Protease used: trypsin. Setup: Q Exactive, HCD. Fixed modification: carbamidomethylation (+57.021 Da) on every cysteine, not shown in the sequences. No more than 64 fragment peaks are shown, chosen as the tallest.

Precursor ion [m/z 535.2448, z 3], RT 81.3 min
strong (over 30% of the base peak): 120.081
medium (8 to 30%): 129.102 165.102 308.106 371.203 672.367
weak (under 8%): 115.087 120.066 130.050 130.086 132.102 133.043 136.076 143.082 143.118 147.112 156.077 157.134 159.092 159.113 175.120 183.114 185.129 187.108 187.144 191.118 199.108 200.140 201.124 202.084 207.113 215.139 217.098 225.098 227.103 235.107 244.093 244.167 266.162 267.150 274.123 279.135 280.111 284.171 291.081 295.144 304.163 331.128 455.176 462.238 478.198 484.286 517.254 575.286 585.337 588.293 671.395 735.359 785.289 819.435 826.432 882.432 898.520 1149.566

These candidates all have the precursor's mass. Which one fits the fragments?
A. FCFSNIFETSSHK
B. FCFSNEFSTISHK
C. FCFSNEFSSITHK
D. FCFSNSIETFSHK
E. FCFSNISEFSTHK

Option B, FCFSNEFSTISHK. Counting the matched b and y ions gives 7 for A, 12 for B, 10 for C, 7 for D and 6 for E.

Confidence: firm
Identified fragments: [(147.11, "y1 +K"), (284.17, "y2 +H"), (371.20, "y3 +S"), (484.29, "y4 +I"), (585.34, "y5 +T"), (672.37, "y6 +S"), (819.44, "y7 +F"), (1149.57, "y10 +SNE"), (575.29, "y10++"), (308.11, "b2 +FC"), (455.18, "b3 +F"), (785.29, "b6 +SNE"), (129.10, "y1-H2O"), (130.09, "y1-NH3"), (266.16, "y2-H2O"), (280.11, "a2"), (183.11, "int. IS-H2O"), (187.14, "int. TI-CO"), (201.12, "int. IS"), (207.11, "int. FS-CO"), (215.14, "int. TI"), (217.10, "int. FS-H2O"), (225.10, "int. SH"), (235.11, "int. FS"), (244.09, "int. NE"), (120.08, "immonium F"), (133.04, "immonium C(cam)")]